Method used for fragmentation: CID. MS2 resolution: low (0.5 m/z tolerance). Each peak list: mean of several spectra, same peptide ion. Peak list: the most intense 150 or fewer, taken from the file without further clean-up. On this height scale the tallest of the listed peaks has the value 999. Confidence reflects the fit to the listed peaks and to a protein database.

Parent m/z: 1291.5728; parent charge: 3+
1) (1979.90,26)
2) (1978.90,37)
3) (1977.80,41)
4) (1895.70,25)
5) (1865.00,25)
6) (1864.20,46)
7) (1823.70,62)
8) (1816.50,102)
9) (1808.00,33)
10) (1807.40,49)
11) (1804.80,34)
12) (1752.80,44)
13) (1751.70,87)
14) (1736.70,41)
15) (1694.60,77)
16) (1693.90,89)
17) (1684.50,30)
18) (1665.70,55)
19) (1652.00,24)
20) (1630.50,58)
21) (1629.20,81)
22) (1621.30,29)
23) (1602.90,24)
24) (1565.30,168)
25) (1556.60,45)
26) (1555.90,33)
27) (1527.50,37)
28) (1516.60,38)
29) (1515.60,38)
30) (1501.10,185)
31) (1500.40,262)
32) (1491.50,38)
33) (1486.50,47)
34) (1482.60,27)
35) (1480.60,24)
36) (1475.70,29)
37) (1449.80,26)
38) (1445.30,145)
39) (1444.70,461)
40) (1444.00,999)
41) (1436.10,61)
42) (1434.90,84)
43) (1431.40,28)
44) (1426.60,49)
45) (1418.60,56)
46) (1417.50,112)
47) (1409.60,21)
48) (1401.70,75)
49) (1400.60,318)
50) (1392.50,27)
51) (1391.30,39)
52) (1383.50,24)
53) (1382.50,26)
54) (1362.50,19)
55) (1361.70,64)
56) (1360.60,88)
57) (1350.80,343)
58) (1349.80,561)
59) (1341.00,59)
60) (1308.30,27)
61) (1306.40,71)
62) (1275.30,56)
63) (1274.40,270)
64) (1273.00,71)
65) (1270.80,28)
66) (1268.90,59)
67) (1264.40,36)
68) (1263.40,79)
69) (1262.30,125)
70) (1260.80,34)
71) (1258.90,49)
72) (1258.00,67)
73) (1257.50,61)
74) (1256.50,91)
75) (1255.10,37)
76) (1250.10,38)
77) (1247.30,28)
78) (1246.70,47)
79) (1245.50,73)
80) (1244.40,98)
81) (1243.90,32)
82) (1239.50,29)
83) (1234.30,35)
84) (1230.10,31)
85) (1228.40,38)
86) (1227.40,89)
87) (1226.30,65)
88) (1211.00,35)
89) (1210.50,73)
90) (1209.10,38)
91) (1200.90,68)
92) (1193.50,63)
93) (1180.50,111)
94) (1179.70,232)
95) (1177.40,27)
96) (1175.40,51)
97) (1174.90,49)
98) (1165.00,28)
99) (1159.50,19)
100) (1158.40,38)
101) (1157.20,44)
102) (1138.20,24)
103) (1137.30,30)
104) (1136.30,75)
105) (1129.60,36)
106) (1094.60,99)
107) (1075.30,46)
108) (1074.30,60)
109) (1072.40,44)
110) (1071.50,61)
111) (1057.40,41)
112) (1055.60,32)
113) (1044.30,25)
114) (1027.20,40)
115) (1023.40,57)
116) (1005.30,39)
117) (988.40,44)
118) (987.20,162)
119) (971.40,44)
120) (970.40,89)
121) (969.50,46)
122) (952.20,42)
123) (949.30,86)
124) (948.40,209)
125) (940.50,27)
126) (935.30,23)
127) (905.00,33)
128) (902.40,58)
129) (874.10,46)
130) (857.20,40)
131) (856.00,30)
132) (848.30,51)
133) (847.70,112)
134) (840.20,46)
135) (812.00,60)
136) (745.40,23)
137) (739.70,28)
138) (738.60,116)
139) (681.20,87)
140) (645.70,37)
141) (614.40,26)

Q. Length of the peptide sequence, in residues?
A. The peptide has 34 residues.

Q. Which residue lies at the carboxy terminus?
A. Lysine, i.e. K.

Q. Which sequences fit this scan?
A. NQEDEEEISTSPGVSEFVSDAFDAC[+57.0215]NLNQEDLRK (firm)

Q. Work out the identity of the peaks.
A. 902.40 y7+; 1360.60 y11+; 681.20 y11++; 738.60 y12++; 847.70 y14++; 1895.70 y16+; 948.40 y16++; 1179.70 y20++; 1349.80 y24++; 1400.60 y25++; 1444.00 y26++; 1500.40 y27++; 1629.20 y29++; 1751.70 y31++; 874.10 b7+; 987.20 b8+; 1074.30 b9+; 1175.40 b10+; 1262.30 b11+; 1515.60 b14+; 1244.40 b11-H2O+; 1434.90 y26-H2O++ or y26-NH3++; 1693.90 y30++ or y14+; 1075.30 b9+ isotope; 1245.50 b11-H2O+ isotope; 1263.40 b11+ isotope; 1361.70 y11+ isotope; 1516.60 b14+ isotope

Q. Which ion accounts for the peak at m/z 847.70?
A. m/z 847.70 is y14++: the last 14 residues (AFDACNLNQEDLRK), charge 2+.

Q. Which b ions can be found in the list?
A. b7, b8, b9, b10, b11 and b14.

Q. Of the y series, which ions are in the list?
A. y7, y11, y12, y14, y16, y20, y24, y25, y26, y27, y29 and y31.